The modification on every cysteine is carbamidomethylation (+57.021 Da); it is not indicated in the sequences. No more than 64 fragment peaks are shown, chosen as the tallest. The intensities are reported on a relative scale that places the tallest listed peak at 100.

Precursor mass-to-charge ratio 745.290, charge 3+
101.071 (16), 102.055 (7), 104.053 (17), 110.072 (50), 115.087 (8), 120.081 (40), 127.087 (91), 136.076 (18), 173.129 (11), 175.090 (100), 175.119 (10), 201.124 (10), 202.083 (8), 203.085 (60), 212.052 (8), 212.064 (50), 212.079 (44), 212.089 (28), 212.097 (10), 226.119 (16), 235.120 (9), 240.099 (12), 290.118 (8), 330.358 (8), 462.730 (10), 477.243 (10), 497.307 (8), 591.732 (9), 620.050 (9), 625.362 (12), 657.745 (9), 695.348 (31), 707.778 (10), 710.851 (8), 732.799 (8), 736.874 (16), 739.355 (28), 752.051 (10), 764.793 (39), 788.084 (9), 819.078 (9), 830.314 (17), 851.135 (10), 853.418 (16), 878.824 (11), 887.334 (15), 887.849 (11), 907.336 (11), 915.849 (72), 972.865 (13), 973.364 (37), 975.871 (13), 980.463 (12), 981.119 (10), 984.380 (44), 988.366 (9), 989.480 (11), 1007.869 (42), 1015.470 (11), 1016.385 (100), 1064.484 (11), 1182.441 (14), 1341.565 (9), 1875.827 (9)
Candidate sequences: {"AMSNGNMNTMGHMM[+15.9949]EMMGSR": 0.35, "AMSNGNMNTMGHMMEM[+15.9949]MGSR": 0.25, "AMSNGNMNTMGHM[+15.9949]MEMMGSR": 0.20, "AMSNGNMNTMGHMMEMM[+15.9949]GSR": 0.20}
Positional isomers that this scan does not fully resolve.
From protein: Cyclic AMP-responsive element-binding protein 5 (CREB5, Q02930)
Position in protein: 246-265
Explained peaks for the leading candidate: 102.055 (Imm-E); 104.053 (Imm-M); 110.072 (Imm-H); 175.090 (a2); 175.119 (y1); 202.083 (SN internal); 203.085 (b2); 290.118 (b3); 591.732 (y10^2+); 707.778 (y12^2+); 732.799 (y13-64^2+); 764.793 (y13^2+); 830.314 (y14^2+); 878.824 (y15-17^2+); 887.334 (y15^2+); 907.336 (y16-17^2+); 915.849 (y16^2+); 972.865 (y17^2+); 984.380 (y18-64^2+); 988.366 (y8); 1007.869 (y18-17^2+); 1016.385 (y18^2+); 1182.441 (y10)

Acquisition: The sample material stems from Homo sapiens. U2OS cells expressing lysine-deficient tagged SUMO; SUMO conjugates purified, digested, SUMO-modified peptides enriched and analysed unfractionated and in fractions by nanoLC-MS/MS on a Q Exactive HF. Sample conditions: strain: U2OS; material: cells; method: Q Exactive HF; fraction: F6. For these spectra the fragmentation method was HCD.